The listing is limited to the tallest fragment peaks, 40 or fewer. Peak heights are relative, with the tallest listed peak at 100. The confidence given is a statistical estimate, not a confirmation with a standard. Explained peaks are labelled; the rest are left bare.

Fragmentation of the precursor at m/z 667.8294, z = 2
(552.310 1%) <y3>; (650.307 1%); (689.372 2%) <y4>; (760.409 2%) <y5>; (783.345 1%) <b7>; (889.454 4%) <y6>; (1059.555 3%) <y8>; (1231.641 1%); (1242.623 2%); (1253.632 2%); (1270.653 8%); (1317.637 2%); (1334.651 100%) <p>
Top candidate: M[Oxidation]QGLEAHK[hydroxyisobutyryl]YR
Match probability: 40%
Measured neutral mass: 1333.644 Da

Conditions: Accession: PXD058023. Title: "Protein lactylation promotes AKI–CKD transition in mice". The sample material stems from Mus musculus. Recorded for this sample: material: kidney. Cleaved with trypsin. MS instrument: timsTOF Pro. The peak lists were processed by MaxQuant, which moves fragments of known charge to their 1+ m/z.